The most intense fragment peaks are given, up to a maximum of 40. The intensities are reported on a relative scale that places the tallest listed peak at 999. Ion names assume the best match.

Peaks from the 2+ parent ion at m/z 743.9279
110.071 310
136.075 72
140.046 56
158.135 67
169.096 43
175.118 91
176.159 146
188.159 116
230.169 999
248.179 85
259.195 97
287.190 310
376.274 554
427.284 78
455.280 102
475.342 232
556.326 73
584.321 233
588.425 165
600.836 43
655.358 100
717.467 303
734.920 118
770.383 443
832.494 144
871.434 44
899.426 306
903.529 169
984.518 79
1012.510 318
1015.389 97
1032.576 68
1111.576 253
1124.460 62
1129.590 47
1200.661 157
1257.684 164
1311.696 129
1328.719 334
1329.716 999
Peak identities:
169.096  internal PA
230.169  intact tag
259.195  a_1
287.190  b_1
376.274  y_1
427.284  a_3
455.280  b_3
475.342  y_2
556.326  a_4
584.321  b_4
588.425  y_3
600.836  y_9 2+
655.358  b_5
717.467  y_4
734.920  precursor-H2O 2+
770.383  b_6
832.494  y_5
871.434  a_7
899.426  b_7
903.529  y_6
984.518  a_8
1012.510  b_8
1032.576  y_7
1111.576  b_9
1200.661  y_9
Call: [TMT6plex]-GPAEADELVK[TMT6plex] (confidence 0.99)
Calculated monoisotopic mass: 1485.8445 Da; Error: -2.2 ppm; Matched intensity: 66%; Cleavages seen: 8 of 9; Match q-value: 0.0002; Order not fixed by the main ion series: P2-A3

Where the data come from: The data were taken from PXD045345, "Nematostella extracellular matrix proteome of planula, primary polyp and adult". Sample species: Nematostella vectensis. Recorded for this sample: material: decellularized mesoglea (extracellular matrix). Proteins were proteolysed with trypsin. Data were collected on Q Exactive.